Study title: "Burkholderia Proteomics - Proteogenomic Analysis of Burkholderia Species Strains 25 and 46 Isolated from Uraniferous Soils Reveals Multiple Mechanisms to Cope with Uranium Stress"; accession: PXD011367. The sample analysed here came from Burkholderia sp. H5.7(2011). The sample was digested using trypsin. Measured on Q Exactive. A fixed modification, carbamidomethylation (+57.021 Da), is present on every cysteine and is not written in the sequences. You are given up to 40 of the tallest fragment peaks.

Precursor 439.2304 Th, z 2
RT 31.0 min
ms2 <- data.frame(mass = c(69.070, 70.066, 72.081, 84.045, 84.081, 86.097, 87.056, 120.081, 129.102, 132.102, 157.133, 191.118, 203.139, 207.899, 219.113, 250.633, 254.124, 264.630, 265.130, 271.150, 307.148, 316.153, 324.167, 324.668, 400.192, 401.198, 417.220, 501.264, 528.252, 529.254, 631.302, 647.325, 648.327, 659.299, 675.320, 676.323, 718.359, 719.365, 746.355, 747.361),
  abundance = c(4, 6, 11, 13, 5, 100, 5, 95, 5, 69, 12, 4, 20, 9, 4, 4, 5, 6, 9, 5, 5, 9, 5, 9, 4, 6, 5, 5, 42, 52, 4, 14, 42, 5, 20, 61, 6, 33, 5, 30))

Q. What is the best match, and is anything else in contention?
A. NREQFAI, probability 0.98

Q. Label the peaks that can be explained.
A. 84.045 -> immonium E-H2O, 86.097 -> immonium L/I, 87.056 -> a1, 120.081 -> immonium F, 132.102 -> y1, 191.118 -> FA-CO internal, 203.139 -> y2, 219.113 -> FA internal, 254.124 -> b2-NH3, 264.630 -> b4^2, 271.150 -> b2, 400.192 -> b3, 528.252 -> b4, 647.325 -> a5, 675.320 -> b5, 718.359 -> a6, 746.355 -> b6

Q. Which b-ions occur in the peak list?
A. b2, b3, b4, b5 and b6.

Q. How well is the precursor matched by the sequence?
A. The theoretical m/z is 439.2300, which gives an error of +1.0 ppm.

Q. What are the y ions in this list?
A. y1 and y2.